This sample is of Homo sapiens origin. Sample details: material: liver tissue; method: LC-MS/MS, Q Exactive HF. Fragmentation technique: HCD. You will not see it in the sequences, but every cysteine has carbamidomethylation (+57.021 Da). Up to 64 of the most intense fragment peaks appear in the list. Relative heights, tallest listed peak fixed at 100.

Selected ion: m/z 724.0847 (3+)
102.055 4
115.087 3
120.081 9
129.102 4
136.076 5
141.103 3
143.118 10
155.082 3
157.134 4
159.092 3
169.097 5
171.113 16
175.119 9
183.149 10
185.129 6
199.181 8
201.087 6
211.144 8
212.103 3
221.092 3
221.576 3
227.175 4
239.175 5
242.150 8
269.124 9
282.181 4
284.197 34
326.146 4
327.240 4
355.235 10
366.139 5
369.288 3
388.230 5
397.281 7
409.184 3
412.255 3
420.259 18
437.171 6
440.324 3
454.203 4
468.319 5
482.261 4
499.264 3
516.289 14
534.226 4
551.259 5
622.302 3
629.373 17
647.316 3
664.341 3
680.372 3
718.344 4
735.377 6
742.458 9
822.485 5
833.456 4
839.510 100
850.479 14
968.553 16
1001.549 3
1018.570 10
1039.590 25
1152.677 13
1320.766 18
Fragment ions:
175.119  y1
388.230  y3
516.289  y4
629.373  y5
742.458  y6
839.510  y7
420.259  y7++
968.553  y8
1039.590  y9
1152.677  y10
1320.766  y12
171.113  b2
284.197  b3
397.281  b4
468.319  b5
850.479  b10
1018.570  b12
499.264  y4-NH3
822.485  y7-NH3
833.456  b10-NH3
1001.549  b12-NH3
143.118  a2
369.288  a4
440.324  a5
141.103  internal-PA-CO
155.082  internal-GP
157.134  internal-IA-CO
169.097  internal-PA
183.149  internal-PL-CO
185.129  internal-IA
199.181  internal-IL-CO
201.087  internal-AE
211.144  internal-PL
212.103  internal-NP
227.175  internal-IL
242.150  internal-IQ
269.124  internal-PGN
282.181  internal-PAL
326.146  internal-GPGN
355.235  internal-LIQ
482.261  internal-PALAE
102.055  Imm-E
Putative peptide: GILIAGGPGNPALAEPLIQNVR (99%)
Mods: none
Molecular formula: C97H164N28O28
Theoretical neutral mass: 2169.2270 Da
Protein: Carbamoyl-phosphate synthase [ammonia], mitochondrial (CPS1, P31327)
Position in protein: 258-279
Observed mass: 2169.232 Da
Order not fixed by the main ion series: G1-I2, G6-N10, P11-A12, N20-V21